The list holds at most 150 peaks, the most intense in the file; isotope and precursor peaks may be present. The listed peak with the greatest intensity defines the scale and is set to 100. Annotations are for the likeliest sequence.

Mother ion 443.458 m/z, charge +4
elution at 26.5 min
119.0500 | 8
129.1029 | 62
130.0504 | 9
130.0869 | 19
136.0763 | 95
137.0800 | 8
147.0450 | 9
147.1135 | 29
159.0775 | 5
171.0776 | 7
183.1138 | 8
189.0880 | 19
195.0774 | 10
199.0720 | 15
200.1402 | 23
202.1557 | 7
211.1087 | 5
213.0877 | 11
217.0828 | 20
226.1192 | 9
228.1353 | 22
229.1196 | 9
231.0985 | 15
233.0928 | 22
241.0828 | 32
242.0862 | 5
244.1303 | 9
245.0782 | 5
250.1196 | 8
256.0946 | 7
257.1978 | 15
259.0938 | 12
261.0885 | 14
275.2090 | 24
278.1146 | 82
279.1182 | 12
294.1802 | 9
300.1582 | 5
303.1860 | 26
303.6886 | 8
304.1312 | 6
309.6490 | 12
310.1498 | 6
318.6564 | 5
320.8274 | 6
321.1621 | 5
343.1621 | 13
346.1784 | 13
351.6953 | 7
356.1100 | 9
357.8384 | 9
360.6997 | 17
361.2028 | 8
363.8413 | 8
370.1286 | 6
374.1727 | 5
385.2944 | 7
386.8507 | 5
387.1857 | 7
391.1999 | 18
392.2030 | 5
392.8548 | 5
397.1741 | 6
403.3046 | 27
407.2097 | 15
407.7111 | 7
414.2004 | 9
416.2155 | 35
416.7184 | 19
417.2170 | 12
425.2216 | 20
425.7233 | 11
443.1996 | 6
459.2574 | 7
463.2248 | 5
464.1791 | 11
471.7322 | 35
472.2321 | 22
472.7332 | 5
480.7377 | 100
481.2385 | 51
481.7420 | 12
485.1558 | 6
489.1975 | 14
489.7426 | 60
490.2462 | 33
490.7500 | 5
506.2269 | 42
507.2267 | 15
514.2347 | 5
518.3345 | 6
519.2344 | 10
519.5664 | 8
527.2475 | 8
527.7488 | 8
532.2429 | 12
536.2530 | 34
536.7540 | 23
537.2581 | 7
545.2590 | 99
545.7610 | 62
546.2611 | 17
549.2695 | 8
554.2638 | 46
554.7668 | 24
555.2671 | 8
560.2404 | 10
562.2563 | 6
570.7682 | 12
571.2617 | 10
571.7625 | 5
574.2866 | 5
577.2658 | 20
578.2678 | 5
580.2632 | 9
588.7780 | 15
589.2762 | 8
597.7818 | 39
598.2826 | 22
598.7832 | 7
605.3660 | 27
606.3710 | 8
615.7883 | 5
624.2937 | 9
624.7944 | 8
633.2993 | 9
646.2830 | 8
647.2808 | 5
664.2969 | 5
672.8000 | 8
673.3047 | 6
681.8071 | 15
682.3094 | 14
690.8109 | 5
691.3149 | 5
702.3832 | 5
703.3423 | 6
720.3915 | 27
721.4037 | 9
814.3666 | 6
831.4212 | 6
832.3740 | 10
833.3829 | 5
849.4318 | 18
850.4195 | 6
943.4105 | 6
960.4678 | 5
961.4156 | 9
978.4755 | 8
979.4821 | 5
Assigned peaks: 147.1135 = y1, 275.2090 = y2, 403.3046 = y3, 202.1557 = y3 2+, 518.3345 = y4, 605.3660 = y5, 303.1860 = y5 2+, 720.3915 = y6, 360.6997 = y6 2+, 849.4318 = y7, 425.2216 = y7 2+, 978.4755 = y8, 489.7426 = y8 2+, 554.2638 = y9 2+, 597.7818 = y10 2+, 633.2993 = y11 2+, 690.8109 = y12 2+, 278.1146 = b2, 391.1999 = b3, 506.2269 = b4, 577.2658 = b5, 664.2969 = b6, 129.1029 = y1-H2O, 130.0869 = y1-NH3, 257.1978 = y2-H2O, 385.2944 = y3-H2O, 294.1802 = y5-H2O 2+, 702.3832 = y6-H2O, 351.6953 = y6-H2O 2+, 831.4212 = y7-H2O, 416.2155 = y7-H2O 2+, 960.4678 = y8-H2O, 480.7377 = y8-H2O 2+, 545.2590 = y9-H2O 2+, 588.7780 = y10-H2O 2+, 624.2937 = y11-H2O 2+, 681.8071 = y12-H2O 2+, 261.0885 = b2-NH3, 374.1727 = b3-NH3, 489.1975 = b4-NH3, 560.2404 = b5-NH3, 646.2830 = b6-H2O, 250.1196 = a2, 549.2695 = a5, 159.0775 = int(AS), 189.0880 = int(SE-CO), 199.0720 = int(SE-H2O), 200.1402 = int(NL-CO), 217.0828 = int(SE), 228.1353 = int(NL), 229.1196 = int(LD), 231.0985 = int(EE-CO), 241.0828 = int(EE-H2O), 244.1303 = int(N(+0.98)K), 245.0782 = int(ED), 259.0938 = int(EE), 300.1582 = int(LDA), 343.1621 = int(NLD), 414.2004 = int(NLDA), 459.2574 = int(SN(+0.98)KK), 136.0763 = imm. Y, 137.0800 = imm. Y isotope, 242.0862 = int(EE-H2O) isotope, 279.1182 = b2 isotope, 303.6886 = y5 2+ isotope, 361.2028 = y6 2+ isotope, 392.2030 = b3 isotope, 416.7184 = y7-H2O 2+ isotope, 417.2170 = y7-H2O 2+ 2nd isotope, 425.7233 = y7 2+ isotope, 481.2385 = y8-H2O 2+ isotope, 481.7420 = y8-H2O 2+ 2nd isotope, 490.2462 = y8 2+ isotope, 490.7500 = y8 2+ 2nd isotope, 507.2267 = b4 isotope, 545.7610 = y9-H2O 2+ isotope, 546.2611 = y9-H2O 2+ 2nd isotope, 554.7668 = y9 2+ isotope, 555.2671 = y9 2+ 2nd isotope, 578.2678 = b5 isotope, 589.2762 = y10-H2O 2+ isotope, 598.2826 = y10 2+ isotope, 598.7832 = y10 2+ 2nd isotope, 606.3710 = y5 isotope, 624.7944 = y11-H2O 2+ isotope, 647.2808 = b6-H2O isotope, 682.3094 = y12-H2O 2+ isotope, 691.3149 = y12 2+ isotope, 979.4821 = y8 isotope
Proposed sequence: YNLDASEEEDSN(+0.98)KKK (99%)
Formula: C73H115N19O32
Bonds covered: 13 of 14
Neutral mass: 1769.803 Da

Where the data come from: The sample material stems from Homo sapiens. For digestion, trypsin was used. Fragmentation technique: HCD.